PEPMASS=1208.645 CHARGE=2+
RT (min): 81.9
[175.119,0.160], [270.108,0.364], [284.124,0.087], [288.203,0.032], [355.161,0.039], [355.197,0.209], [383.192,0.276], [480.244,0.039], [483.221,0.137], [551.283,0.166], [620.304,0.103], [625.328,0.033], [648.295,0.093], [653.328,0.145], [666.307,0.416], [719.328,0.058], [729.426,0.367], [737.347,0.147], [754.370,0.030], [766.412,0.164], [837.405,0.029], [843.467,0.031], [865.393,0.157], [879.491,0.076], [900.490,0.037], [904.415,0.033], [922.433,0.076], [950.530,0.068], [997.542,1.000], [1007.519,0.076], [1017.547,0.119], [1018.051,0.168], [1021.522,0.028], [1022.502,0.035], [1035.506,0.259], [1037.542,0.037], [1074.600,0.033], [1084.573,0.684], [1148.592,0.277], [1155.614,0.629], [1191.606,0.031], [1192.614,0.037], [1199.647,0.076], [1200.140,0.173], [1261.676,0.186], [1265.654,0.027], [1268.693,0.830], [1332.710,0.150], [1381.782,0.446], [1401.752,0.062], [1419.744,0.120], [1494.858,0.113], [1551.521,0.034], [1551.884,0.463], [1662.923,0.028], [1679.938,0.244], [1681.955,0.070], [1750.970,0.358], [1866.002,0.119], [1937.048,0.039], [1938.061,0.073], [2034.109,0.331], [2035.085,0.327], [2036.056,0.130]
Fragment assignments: 997.54 y10, 1268.69 y13, 1084.57 y11, 1155.61 y12, 1551.88 y16, 1381.78 y14, 666.31 b7, 729.43 y7, 270.11 b3, 1750.97 y18, 2034.11 y21, 1148.59 b12, 383.19 b4, 1035.51 b11, 1679.94 y17, 355.20 a4, 1261.68 b13, 1200.14 precursor-17^2+, 1018.05 y21^2+ isotope, 551.28 b6, 175.12 y1, 1332.71 b14, 737.35 b8, 483.22 int(PADAQ), 1419.74 b15, 1017.55 y21^2+, 1866.00 y19, 1494.86 y15, 648.30 b7-18, 284.12 int(PAD), 1007.52 a11, 1199.65 precursor-18^2+, 922.43 b10, 1938.06 y20 isotope, 719.33 b8-18, 480.24 b5, 355.16 int(PADA), 1937.05 y20, 900.49 y9, 904.42 b10-18, 288.20 y2, 843.47 y8, 1662.92 y17-17
Putative IDs:
  PGDLPADAQGLILASPGNPSGTVLR [99%]
Matched intensity: 85%; Protein's organism: Paracoccus denitrificans

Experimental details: Biological source: Paracoccus denitrificans SD1. Conditions of this sample: material: cells. The proteins underwent trypsin digestion. Spectra were acquired by HCD fragmentation; the instrument was Orbitrap Exploris 480.